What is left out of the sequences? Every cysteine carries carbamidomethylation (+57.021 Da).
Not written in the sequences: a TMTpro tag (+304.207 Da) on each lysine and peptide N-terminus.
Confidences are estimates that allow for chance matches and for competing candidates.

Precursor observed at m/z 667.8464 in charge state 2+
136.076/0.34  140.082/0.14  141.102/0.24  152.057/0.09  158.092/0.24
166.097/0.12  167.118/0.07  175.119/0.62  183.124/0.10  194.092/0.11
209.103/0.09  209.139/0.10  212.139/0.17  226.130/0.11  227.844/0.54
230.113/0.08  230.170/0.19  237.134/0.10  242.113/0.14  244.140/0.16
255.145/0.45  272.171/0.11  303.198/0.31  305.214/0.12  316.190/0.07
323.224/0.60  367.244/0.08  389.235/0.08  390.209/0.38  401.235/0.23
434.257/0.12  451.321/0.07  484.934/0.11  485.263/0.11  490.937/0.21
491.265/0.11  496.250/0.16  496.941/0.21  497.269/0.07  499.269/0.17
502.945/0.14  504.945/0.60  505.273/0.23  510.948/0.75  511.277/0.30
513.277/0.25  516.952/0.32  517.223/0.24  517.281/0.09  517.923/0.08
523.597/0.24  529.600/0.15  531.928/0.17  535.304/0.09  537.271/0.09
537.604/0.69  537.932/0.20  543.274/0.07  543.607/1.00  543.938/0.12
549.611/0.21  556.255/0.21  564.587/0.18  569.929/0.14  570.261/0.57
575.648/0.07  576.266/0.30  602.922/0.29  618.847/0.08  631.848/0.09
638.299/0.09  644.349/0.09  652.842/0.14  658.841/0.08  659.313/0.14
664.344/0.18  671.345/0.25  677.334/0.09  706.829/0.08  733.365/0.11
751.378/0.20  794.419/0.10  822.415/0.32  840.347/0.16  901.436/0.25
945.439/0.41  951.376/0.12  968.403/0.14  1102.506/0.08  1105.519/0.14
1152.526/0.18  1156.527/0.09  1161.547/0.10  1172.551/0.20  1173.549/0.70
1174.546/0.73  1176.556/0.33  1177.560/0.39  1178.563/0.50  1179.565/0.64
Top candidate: ETESAPGSPR
Estimated probability: 0.99
Other contenders: none found
Modifications: only the fixed ones; Elemental formula: C49[13C]7H92N14[15N]2O21; Calculated monoisotopic mass: 1333.6798 Da; Share of listed intensity explained: 16%; Cleavages seen: 7 of 9; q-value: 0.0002; From protein: La-related protein 1 (LARP1, Q6PKG0); Protein positions: 514-523; Protein's organism: Homo sapiens; Neutral mass: 1333.678 Da; Residues the ladder does not order: P6-S8
Peak labels: 175.119 y1 | 255.145 y2-NH3 | 822.415 b5 | 671.345 y7 | 901.436 y9 | 513.277 y5 | 158.092 y1-NH3 | 751.378 b4 | 664.344 b3 | 496.250 y5-NH3 | 434.257 b1 | 305.214 intact tag | 272.171 y2 | 733.365 b4-H2O | 794.419 a5 | 535.304 b2 | 658.841 p-H2O++

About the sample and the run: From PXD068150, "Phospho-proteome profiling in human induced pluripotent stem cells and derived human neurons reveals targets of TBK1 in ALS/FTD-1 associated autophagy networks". The sample material stems from Homo sapiens. Sample conditions: method: TMTpro 18-plex, Orbitrap HCD MS2. Protease: trypsin. Peptides were fragmented with HCD.